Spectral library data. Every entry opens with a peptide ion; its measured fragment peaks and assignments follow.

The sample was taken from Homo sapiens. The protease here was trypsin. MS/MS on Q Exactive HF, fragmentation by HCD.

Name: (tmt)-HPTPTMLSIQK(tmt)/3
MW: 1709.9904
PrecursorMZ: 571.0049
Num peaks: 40
110.072 23 imm(H)
171.113 16 internal-PT-CO
173.129 21
173.150 13
181.097 31 internal-PT-H2O
199.108 23 internal-PT
230.170 94 intact tag
230.177 19
243.666 8
248.181 7
248.187 11
260.166 10
261.155 10
274.163 17 b3-H2O^2+
283.168 20 b3^2+
312.138 10
339.234 20 a1
360.205 7
364.208 12
367.229 100 b1
373.213 60 b5-H2O^2+
376.276 67 y1
382.219 19 b5^2+
486.323 8 y2-H2O
487.308 27 y2-NH3
504.334 74 y2
521.304 24
537.335 7 a3
538.847 9
547.319 25 b3-H2O
565.330 63 b3
612.394 15
617.418 24 y3
704.450 44 y4
726.400 7
745.419 18 b5-H2O
763.430 18 b5
817.534 10 y5
866.475 9 a6
894.471 13 b6
Confidence in the match: high

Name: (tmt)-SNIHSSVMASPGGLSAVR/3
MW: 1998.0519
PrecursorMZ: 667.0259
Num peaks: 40
110.072 100 imm(H)
175.119 17 y1
209.012 8
212.103 10 internal-PGG
230.170 12 intact tag
230.177 6
248.181 9
248.187 15
297.192 8
325.188 6 internal-PGGL
327.200 20
341.198 35 b4^2+
359.028 12
361.711 7
370.716 8
375.708 29 b5-H2O^2+
384.714 29 b5^2+
405.227 9
410.219 29
419.225 55 b6-H2O^2+
428.230 19 b6^2+
431.245 34 b2
445.756 5
454.762 10
457.297 11
463.766 8
465.246 5
468.759 17 b7-H2O^2+
477.764 7 b7^2+
516.335 33 a3
544.329 73 b3
602.363 5 y6
635.351 6
659.383 20 y7
681.388 8 b4
756.436 38 y8
843.468 17 y9
914.505 24 y10
1045.545 22 y11
1144.611 5 y12
Confidence in the match: high

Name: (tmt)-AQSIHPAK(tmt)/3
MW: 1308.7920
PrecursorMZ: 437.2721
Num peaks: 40
110.072 100 imm(H)
141.102 6 internal-PA-CO
156.077 10
169.097 3 internal-PA
173.150 4
175.119 4
176.160 3
186.153 3
188.160 4
209.483 3
225.098 3
230.170 51 intact tag
230.177 4
243.109 4
247.197 5
248.181 2
272.687 3 y3^2+
273.212 10 a1
280.220 4
280.813 2
301.207 10 b1
301.244 2
307.180 3
308.808 5
313.244 3
349.688 2
373.252 3
376.276 35 y1
385.778 5
401.271 3 a2
429.266 21 b2
447.313 32 y2
488.303 18 a3
498.287 13 b3-H2O
516.298 57 b3
544.366 30 y3
583.376 2
601.387 16 a4
611.372 4 b4-H2O
629.382 15 b4
Confidence in the match: high